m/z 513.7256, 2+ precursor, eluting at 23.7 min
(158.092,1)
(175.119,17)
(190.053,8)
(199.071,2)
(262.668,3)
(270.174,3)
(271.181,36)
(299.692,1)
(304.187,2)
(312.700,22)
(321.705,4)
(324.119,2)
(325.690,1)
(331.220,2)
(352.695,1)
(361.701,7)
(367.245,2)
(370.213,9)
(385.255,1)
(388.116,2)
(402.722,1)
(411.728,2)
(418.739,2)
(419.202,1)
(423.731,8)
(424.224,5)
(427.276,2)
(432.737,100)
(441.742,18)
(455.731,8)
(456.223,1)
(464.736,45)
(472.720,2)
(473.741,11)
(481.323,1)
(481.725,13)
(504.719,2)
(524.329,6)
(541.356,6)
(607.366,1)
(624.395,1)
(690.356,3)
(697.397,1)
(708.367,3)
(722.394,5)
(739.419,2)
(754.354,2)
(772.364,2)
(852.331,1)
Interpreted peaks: 464.736 prec-H3PO4 2+; 271.181 y4 2+; 312.700 y5-H3PO4 2+; 175.119 y1; 481.725 prec-CH4SO 2+; 370.213 y6-H3PO4 2+; 190.053 b1; 524.329 y4-NH3; 541.356 y4; 262.668 y4-NH3 2+; 739.419 y6-H3PO4; 388.116 b3-H3PO4; 427.276 y3-NH3; 504.719 prec-H2O 2+; 754.354 b6-H3PO4; 367.245 internal PLR; 331.220 y2; 624.395 y5-H3PO4; 158.092 y1-NH3; 852.331 b6; 419.202 y6 2+
Sequences that fit:
1. (+42.01)-M(+15.99)DT(+79.97)PLRR, 0.99
Mods: acetylation on the N-terminus, oxidation on M1 and phosphorylation on T3; Calculated mass: 1025.4365 Da; Mass error: +0.1 ppm; Intensity explained: 48%; Bond coverage: 4 of 6; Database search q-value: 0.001; Residues the ladder does not order: D2-T3, P4-L5

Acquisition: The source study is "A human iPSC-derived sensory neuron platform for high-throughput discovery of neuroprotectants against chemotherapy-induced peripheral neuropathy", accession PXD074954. Organism(s): Homo sapiens. SDS lysis, reduction/alkylation, methanol/chloroform precipitation, Lys-C/trypsin digestion, Fe-NTA phosphopeptide enrichment, TMTpro 18plex labelling, high-pH reversed-phase fractionation into 24 fractions, LC-MS/MS on Orbitrap Ascend. Experimental condition: run type: fraction series; extract: Fe-NTA phosphopeptide enrichment; fraction: 5. Proteolysis: trypsin. Fragmentation: HCD; instrument: Orbitrap Ascend.